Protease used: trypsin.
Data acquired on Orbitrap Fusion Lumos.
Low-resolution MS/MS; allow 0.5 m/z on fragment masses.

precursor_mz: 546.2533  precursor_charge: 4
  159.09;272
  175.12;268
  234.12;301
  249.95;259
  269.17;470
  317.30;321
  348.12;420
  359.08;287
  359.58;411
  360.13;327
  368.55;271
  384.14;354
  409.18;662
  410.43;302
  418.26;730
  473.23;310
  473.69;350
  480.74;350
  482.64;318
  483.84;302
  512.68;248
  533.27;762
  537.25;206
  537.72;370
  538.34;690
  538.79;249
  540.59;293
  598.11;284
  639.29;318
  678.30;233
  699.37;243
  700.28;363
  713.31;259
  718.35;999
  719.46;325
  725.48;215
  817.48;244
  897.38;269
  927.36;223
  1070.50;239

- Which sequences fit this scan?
  NFEHFNDGEQFVGKDTAAR
Reliability: 99%

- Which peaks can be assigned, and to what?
  159.09 -> y3^2+ | 175.12 -> y1 | 234.12 -> a2 | 317.30 -> y3 | 418.26 -> y4 | 482.64 -> y9^2+ | 533.27 -> y5 | 598.11 -> y16^3+ | 718.35 -> y7 | 719.46 -> y7 M+1 | 817.48 -> y8

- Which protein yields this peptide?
  phosphoenolpyruvate carboxykinase (ATP) (CHLRE_02g141400v5, A8J0N7), residues 567 to 585.

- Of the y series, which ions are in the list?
  y1, y3, y4, y5, y7, y8, y9 and y16.